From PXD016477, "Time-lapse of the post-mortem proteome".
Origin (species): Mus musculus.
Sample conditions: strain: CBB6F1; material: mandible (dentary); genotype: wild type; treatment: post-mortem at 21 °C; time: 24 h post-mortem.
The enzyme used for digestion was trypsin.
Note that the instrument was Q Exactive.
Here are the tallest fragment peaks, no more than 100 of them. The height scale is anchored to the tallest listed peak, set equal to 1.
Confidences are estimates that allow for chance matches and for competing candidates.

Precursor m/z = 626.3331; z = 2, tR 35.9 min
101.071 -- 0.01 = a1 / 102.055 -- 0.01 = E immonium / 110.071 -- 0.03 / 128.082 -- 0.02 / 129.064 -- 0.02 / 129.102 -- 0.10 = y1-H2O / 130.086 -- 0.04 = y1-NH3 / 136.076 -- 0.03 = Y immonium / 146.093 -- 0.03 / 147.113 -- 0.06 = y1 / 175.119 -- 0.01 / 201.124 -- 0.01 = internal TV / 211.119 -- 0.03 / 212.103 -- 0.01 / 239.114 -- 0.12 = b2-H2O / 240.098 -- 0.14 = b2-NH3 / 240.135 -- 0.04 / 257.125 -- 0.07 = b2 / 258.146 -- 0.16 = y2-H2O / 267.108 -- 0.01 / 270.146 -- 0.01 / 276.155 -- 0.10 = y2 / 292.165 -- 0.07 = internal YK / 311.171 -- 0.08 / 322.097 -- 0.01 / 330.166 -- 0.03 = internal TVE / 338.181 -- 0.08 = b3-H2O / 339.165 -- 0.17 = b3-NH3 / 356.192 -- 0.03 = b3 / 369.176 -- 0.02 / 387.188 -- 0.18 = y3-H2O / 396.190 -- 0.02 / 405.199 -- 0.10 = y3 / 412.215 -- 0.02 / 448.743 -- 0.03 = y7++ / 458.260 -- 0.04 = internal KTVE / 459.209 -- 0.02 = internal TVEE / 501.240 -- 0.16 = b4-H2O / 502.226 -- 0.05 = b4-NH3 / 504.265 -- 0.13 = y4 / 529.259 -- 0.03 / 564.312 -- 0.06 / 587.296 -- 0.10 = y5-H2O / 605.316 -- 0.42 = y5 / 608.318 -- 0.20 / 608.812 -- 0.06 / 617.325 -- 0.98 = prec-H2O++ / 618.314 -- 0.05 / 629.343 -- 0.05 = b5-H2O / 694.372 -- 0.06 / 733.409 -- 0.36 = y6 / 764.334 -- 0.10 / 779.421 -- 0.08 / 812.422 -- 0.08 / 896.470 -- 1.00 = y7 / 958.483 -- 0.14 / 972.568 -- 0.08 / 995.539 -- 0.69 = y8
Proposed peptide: QQVYKTVEEK
Conf.: near certain, 99%
Chemical formula: C55H90N14O19; Calculated monoisotopic mass: 1250.6507 Da; Error: +0.8 ppm; Bonds covered: 8 of 9; Source protein: Trifunctional enzyme subunit alpha, mitochondrial (Hadha, Q8BMS1); Protein positions: 280-289; Order not shown by the fragments: none